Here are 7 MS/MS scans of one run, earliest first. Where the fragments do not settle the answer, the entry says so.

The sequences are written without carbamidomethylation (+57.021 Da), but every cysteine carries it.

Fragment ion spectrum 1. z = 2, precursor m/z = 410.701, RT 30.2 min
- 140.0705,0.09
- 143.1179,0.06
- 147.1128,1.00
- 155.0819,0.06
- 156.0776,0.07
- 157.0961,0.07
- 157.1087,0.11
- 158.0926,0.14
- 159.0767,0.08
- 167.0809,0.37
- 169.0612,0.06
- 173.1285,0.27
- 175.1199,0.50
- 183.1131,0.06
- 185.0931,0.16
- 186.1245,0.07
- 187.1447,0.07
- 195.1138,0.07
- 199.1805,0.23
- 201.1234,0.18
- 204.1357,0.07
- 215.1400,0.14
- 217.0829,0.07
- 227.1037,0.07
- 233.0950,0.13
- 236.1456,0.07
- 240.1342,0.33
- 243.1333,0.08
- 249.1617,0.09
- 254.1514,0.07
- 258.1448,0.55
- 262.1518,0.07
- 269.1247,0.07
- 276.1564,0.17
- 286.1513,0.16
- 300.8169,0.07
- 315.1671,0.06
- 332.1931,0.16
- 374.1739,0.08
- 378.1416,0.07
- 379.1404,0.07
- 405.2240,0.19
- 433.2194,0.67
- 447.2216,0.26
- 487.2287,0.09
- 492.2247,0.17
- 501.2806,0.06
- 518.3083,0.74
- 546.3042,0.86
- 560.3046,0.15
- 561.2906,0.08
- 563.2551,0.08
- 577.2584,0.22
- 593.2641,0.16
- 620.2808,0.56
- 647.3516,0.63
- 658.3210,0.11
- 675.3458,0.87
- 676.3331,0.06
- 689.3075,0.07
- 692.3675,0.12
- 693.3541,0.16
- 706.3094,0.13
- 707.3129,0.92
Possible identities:
1. ISGAGMER (confidence 80%)
2. something unlisted (confidence 20%)
Peak labels: y1-H2O 157.1087; y1-NH3 158.0926; a2 173.1285; y1 175.1199; b2-H2O 183.1131; b2 201.1234; b3-H2O 240.1342; b3 258.1448; y2-H2O 286.1513; y4 492.2247; y5 563.2551; y6 620.2808; y7-H2O 689.3075; y7 707.3129

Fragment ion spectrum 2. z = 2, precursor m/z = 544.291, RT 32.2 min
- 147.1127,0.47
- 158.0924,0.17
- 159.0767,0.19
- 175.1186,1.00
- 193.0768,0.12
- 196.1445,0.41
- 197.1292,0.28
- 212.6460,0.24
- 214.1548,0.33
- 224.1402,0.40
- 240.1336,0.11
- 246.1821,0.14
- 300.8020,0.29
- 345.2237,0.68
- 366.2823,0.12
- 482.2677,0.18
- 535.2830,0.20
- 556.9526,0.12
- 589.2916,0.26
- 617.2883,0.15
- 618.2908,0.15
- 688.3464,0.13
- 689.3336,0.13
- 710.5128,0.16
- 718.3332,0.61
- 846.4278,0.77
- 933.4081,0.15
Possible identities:
1. QLKEEDGLR (confidence 95%)
Backbone bonds with an ion: 5 of 8
Residues the ladder does not order: Q1-L2, E5-D6, G7-L8
Peak labels: y1-NH3 158.0924; y1 175.1186; a2 214.1548; b2-H2O 224.1402; y3 345.2237; precursor-H2O++ 535.2830; y5 589.2916; y6 718.3332; y7 846.4278

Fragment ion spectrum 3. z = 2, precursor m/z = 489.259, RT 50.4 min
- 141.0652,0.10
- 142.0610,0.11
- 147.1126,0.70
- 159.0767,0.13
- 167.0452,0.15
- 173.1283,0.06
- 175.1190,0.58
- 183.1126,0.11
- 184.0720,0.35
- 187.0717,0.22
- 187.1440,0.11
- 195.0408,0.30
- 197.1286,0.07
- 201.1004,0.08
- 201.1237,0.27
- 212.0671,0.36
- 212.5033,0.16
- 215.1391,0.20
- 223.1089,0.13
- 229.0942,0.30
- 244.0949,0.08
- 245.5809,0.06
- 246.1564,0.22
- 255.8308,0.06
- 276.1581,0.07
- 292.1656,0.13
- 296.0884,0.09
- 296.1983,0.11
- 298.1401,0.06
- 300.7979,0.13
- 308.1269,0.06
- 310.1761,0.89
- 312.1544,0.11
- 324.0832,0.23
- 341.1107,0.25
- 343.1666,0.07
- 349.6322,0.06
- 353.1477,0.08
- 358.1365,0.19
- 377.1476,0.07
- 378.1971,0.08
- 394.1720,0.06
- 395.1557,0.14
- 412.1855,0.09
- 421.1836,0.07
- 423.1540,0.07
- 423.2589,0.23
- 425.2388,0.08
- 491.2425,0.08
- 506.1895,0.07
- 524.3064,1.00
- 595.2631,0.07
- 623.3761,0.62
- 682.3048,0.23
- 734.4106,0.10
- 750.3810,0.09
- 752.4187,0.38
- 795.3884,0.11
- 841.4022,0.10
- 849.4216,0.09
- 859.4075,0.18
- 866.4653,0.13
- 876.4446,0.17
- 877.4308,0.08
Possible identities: unassigned

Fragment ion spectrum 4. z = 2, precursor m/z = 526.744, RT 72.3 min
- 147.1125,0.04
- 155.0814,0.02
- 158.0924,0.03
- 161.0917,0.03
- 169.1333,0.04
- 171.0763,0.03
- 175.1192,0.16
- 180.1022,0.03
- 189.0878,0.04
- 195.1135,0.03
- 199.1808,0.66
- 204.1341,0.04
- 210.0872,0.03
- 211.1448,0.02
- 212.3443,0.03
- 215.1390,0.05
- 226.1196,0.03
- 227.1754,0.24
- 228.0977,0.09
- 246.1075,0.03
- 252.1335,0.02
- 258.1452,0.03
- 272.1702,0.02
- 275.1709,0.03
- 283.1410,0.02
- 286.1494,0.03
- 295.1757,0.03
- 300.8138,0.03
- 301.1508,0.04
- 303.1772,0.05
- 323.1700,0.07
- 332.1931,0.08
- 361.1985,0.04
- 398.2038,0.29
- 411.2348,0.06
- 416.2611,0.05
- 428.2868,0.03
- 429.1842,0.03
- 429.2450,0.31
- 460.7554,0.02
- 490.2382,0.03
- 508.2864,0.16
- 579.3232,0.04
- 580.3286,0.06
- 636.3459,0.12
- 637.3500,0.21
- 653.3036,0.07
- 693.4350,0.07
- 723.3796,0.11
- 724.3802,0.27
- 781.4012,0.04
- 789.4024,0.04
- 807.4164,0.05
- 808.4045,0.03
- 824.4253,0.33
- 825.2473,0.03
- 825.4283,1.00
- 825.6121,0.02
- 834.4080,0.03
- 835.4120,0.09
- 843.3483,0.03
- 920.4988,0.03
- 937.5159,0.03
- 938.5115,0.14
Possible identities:
1. GDNIYEWR (confidence 65%)
2. something unlisted (confidence 35%)
Peak labels: y1-NH3 158.0924; y1 175.1192; y2 361.1985; y3 490.2382; y4 653.3036

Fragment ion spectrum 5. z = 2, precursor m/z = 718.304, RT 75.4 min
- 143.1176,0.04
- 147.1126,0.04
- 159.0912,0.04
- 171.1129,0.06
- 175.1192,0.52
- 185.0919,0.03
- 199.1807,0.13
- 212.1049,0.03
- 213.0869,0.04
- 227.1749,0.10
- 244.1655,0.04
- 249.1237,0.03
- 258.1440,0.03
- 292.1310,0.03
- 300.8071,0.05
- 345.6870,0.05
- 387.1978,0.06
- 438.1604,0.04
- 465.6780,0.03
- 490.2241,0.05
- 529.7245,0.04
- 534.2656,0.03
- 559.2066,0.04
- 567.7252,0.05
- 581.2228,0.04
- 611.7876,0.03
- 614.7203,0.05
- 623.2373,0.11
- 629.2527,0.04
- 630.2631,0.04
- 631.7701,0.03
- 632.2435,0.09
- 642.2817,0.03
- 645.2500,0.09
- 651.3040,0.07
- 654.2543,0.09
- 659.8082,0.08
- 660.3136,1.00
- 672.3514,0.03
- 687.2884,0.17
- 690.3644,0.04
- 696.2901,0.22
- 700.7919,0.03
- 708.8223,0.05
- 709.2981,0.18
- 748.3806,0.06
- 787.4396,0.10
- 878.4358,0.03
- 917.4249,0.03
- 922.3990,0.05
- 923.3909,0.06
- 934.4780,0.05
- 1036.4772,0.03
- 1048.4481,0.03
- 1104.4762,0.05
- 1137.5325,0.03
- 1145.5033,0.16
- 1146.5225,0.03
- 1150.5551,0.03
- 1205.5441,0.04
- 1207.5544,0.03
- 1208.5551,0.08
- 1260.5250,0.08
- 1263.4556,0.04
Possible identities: no confident match

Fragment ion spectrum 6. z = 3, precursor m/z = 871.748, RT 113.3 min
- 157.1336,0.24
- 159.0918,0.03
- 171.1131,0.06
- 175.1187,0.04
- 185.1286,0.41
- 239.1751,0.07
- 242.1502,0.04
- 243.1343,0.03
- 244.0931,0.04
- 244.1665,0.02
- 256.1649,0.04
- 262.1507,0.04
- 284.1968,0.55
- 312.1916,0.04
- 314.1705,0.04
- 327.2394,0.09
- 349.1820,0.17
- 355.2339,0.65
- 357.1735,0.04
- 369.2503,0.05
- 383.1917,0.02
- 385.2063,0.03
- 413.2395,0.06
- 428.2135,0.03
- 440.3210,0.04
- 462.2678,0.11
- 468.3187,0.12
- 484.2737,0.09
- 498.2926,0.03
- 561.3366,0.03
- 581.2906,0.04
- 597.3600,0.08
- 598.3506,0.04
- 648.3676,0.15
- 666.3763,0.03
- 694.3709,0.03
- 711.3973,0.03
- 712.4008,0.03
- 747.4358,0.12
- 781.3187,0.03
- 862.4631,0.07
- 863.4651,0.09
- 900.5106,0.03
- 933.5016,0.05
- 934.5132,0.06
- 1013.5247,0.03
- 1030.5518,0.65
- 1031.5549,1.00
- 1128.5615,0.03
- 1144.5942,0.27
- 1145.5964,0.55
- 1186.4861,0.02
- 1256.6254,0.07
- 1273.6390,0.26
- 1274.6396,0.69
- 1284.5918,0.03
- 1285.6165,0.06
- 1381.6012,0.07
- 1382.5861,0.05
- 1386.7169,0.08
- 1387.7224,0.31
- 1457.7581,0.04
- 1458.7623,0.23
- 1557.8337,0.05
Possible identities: unidentified
Part of the spectrum fits: AIVAIENPADVSVISSR (2+), giving y1 175.1187; b2 185.1286; y2 262.1507; b3 284.1968; y3 349.1820; b4 355.2339; y4 462.2678; b5 468.3187; y5 561.3366; b6 597.3600; y6 648.3676; y7 747.4358; y8 862.4631; y9 933.5016; y10 1030.5518; y11 1144.5942; y12 1273.6390; y13 1386.7169; y14 1457.7581

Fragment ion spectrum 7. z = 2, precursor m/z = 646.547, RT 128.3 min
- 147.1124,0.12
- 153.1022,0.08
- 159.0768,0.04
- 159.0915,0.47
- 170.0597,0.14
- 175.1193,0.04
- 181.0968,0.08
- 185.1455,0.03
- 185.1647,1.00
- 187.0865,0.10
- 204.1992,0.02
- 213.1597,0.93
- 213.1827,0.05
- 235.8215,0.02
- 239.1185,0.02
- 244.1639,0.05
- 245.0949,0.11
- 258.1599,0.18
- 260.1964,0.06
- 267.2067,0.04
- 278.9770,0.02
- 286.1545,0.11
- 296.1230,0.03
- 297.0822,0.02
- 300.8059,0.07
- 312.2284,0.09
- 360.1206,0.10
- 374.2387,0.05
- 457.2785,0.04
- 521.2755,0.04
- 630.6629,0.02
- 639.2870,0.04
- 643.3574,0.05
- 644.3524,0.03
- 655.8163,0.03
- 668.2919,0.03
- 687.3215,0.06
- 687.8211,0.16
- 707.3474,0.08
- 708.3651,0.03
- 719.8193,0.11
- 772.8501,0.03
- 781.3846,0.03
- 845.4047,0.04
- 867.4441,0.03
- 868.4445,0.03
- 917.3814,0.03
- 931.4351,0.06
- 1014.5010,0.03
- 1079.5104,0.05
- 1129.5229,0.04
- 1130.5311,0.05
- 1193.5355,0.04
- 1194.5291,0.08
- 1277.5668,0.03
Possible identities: no confident match

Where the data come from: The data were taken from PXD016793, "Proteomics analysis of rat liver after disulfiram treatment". Sampled organism(s): Rattus norvegicus. Experimental condition: strain: Sprague-Dawley; material: liver; treatment: disulfiram; dose: 100 mg/kg body weight; medium: standard diet; time: 12 weeks. Digestion of the proteins employed trypsin. Data were collected with HCD fragmentation on Q Exactive.